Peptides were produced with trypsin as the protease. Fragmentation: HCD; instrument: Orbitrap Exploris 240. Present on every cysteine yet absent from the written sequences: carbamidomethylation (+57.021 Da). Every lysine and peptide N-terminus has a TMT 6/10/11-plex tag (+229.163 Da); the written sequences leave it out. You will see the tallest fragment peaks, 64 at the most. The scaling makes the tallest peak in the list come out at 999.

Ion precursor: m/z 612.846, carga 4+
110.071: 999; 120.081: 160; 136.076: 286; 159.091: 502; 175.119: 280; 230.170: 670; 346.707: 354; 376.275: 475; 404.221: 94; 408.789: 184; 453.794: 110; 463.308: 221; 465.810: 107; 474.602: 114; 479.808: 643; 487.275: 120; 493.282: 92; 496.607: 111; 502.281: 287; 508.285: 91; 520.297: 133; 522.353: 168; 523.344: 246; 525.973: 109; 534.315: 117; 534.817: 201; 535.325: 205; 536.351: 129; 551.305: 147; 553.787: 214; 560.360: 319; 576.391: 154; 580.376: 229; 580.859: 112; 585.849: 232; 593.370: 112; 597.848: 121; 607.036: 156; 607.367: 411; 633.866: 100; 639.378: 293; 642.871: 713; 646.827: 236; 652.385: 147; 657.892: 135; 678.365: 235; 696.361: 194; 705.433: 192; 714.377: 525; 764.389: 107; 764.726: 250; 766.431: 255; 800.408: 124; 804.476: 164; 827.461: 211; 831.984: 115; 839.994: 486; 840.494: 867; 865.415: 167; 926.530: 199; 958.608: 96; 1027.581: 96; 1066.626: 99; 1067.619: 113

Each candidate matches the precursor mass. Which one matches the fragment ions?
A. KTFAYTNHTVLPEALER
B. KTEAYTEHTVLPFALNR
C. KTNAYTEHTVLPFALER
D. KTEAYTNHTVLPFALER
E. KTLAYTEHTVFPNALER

Answer A: KTFAYTNHTVLPEALER.

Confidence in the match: 0.99
Peaks accounted for:
| m/z | ion |
|---|---|
| 175.119 | y(1) |
| 714.377 | y(6) |
| 827.461 | y(7) |
| 926.530 | y(8) |
| 1027.581 | y(9) |
| 453.794 | b(4)(2+) |
| 535.325 | b(5)(2+) |
| 585.849 | b(6)(2+) |
| 642.871 | b(7)(2+) |
| 474.602 | b(8)(3+) |
| 508.285 | b(9)(3+) |
| 696.361 | y(6)-H2O |
| 633.866 | b(7)-H2O(2+) |
| 110.071 | imm. H |
| 120.081 | imm. F |
| 136.076 | imm. Y |
| 230.170 | intact tag |